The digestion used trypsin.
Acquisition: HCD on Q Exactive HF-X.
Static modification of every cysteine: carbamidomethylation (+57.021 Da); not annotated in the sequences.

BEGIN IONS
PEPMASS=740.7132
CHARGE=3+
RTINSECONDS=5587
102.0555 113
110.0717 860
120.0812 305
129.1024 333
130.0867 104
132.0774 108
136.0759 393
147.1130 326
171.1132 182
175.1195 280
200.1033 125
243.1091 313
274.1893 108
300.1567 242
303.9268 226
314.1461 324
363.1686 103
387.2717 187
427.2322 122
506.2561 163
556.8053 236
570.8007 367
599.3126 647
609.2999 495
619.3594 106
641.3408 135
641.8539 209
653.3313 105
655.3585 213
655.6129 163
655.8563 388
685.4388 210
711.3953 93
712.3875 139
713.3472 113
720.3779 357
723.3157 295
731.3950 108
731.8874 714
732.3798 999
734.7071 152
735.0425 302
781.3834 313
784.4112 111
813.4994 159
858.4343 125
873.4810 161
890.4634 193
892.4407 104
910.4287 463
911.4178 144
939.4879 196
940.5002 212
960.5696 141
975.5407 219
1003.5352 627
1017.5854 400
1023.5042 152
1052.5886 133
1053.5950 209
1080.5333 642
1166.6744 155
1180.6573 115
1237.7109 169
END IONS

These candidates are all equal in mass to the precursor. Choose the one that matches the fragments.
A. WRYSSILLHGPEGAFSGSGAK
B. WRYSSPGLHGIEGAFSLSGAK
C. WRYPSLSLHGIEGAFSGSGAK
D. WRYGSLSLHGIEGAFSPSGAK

C, i.e. WRYPSLSLHGIEGAFSGSGAK. Per candidate, the matched b and y ions number 9 for A, 3 for B, 16 for C and 3 for D.

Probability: 0.99
Fragment assignments: [(147.1130, "y1"), (653.3313, "y7"), (781.3834, "y9"), (910.4287, "y10"), (1023.5042, "y11"), (1080.5333, "y12"), (609.2999, "y13^2"), (939.4879, "y19^2"), (506.2561, "b3"), (890.4634, "b7"), (1003.5352, "b8"), (570.8007, "b9^2"), (599.3126, "b10^2"), (655.8563, "b11^2"), (720.3779, "b12^2"), (784.4112, "b14^2"), (129.1024, "y1-H2O"), (130.0867, "y1-NH3"), (892.4407, "b16-H2O^2"), (975.5407, "a8"), (734.7071, "p-H2O^3"), (735.0425, "p-NH3^3"), (171.1132, "int. GI"), (300.1567, "int. GIE"), (363.1686, "int. GAFS"), (102.0555, "imm(E)"), (110.0717, "imm(H)"), (120.0812, "imm(F)"), (136.0759, "imm(Y)")]